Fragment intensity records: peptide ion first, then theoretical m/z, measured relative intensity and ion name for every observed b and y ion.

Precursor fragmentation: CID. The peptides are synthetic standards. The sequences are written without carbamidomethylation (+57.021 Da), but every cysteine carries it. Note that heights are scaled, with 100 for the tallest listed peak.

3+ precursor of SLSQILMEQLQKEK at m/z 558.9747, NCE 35
201.123 5 b2
573.813 3 y9++
630.355 3 y10++
694.384 4 y11++
737.900 100 y12++

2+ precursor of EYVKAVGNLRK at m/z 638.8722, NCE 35
293.113 15 b2
294.185 3 y5++
303.214 1 y2
345.695 3 b6++
374.205 3 b7++
379.238 7 y7++
392.182 7 b3
416.298 4 y3
443.285 29 y8++
492.819 29 y9++
520.277 5 b4
530.341 5 y4
565.819 38 b10++
574.351 100 y10++
587.362 60 y5
591.314 18 b5
686.431 51 y6
690.382 16 b6
747.404 3 b7
757.468 84 y7
861.446 1 b8
885.563 33 y8
984.631 7 y9
1130.632 4 b10
1147.695 1 y10

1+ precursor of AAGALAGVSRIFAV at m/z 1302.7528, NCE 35
455.261 8 b6
512.283 8 b7
605.377 12 y5
611.351 21 b8
692.409 12 y6
791.477 8 y7
848.499 17 y8
854.484 79 b10
919.536 17 y9
967.568 17 b11
1032.620 17 y10
1103.657 17 y11
1114.637 29 b12
1160.679 29 y12
1185.674 100 b13
1231.716 8 y13

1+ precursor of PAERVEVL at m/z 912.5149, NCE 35
298.140 3 b3
454.241 26 b4
553.309 9 b5
615.382 53 y5
682.352 100 b6
744.425 5 y6
781.420 53 b7
815.462 3 y7

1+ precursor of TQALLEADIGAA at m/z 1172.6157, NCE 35
527.319 1 b5
646.304 2 y7
656.361 4 b6
727.398 8 b7
759.388 2 y8
842.425 26 b8
872.472 2 y9
943.509 2 y10
955.509 78 b9
1012.531 25 b10
1083.568 100 b11

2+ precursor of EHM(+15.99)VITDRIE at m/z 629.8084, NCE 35
267.109 22 b2
414.144 22 b3
417.246 44 y3
496.758 22 y8++
499.740 22 b8++
513.213 22 b4
532.273 33 y4
556.282 100 b9++
565.287 22 y9++
633.320 33 y5
746.404 89 y6
845.473 56 y7
992.508 67 y8

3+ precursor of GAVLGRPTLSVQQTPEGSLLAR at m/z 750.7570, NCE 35
246.156 2 y2
341.218 4 b4
359.240 4 y3
398.240 2 b5
421.740 13 y8++
472.324 7 y4
476.782 2 b10++
526.317 8 b11++
536.293 5 y10++
554.341 7 b6
559.356 3 y5
590.346 14 b12++
600.323 9 y11++
616.378 9 y6
649.857 2 y12++
651.394 3 b7
654.375 23 b13++
693.373 5 y13++
704.899 100 b14++
745.420 3 y7
800.439 2 y15++
817.947 4 b16++
842.473 85 y8
846.457 5 b17++
848.965 6 y16++
865.525 6 b9
889.973 7 b18++
927.016 4 y17++
943.521 15 y9
946.515 6 b19++
952.557 6 b10
955.526 7 y18++
1003.057 13 b20++
1012.068 15 y19++
1038.576 4 b21++
1051.626 15 b11
1061.603 4 y20++
1071.579 9 y10
1179.684 6 b12
1199.638 5 y11
1307.743 2 b13
1408.791 4 b14

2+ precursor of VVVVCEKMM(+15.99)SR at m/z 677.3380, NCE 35
199.144 6 b2
262.151 2 y2
298.213 15 b3
397.281 6 b4
409.186 6 y3
479.201 11 y7++
528.735 28 y8++
540.227 23 y4
546.766 28 b9++
557.312 4 b5
578.270 83 y9++
627.804 15 y10++
668.322 100 y5
686.354 4 b6
797.364 17 y6
814.449 4 b7
945.490 4 b8
957.395 47 y7
1056.464 26 y8
1092.525 4 b9
1155.532 15 y9
1179.557 2 b10

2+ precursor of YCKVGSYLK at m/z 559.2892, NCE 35
260.197 4 y2
324.101 40 b2
397.742 8 y7++
423.260 4 y3
452.196 9 b3
477.758 46 y8++
510.292 5 y4
551.265 40 b4
567.314 35 y5
608.286 2 b5
666.382 65 y6
695.318 3 b6
794.477 100 y7
858.381 5 b7
954.508 7 y8
971.466 18 b8

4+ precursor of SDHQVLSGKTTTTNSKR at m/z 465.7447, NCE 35
175.119 12 y1
203.066 8 b2
252.648 12 y4++
269.815 19 y7+++
303.214 15 y2
318.166 15 b9+++
340.125 12 b3
340.672 8 b6++
346.196 4 y9+++
353.696 8 y6++
365.204 15 y10+++
390.246 27 y3
394.214 46 y11+++
404.220 23 y7++
431.909 19 y12+++
452.897 46 b13+++
454.743 50 y8++
504.289 38 y4
507.618 15 y14+++
518.791 12 y9++
527.270 4 b10++
547.302 31 y10++
553.304 96 y15+++
567.252 42 b5
590.818 92 y11++
591.646 100 y16+++
605.337 15 y5
628.318 12 b12++
647.360 15 y12++
680.336 19 b6
696.894 8 y13++
706.384 8 y6
760.923 4 y14++
767.368 4 b7
807.432 8 y7
908.480 8 y8

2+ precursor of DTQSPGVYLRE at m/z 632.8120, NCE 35
217.082 2 b2
304.162 13 y2
345.140 4 b3
368.703 2 y6++
417.246 17 y3
432.173 36 b4
460.745 2 y8++
524.775 22 y9++
529.225 1 b5
559.285 11 b10++
575.299 4 y10++
580.309 53 y4
586.247 1 b6
679.377 2 y5
685.315 26 b7
736.399 6 y6
833.452 100 y7
848.378 6 b8
920.484 41 y8
961.463 10 b9
1048.542 3 y9
1117.564 2 b10

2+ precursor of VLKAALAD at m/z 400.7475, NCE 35
134.045 11 y1
205.082 10 y2
213.160 33 b2
294.671 3 y6++
298.710 1 b6++
318.166 4 y3
334.229 12 b7++
341.255 5 b3
351.213 2 y7++
389.203 2 y4
412.292 1 b4
460.240 7 y5
483.329 6 b5
588.335 100 y6
596.413 17 b6
667.450 27 b7
701.419 8 y7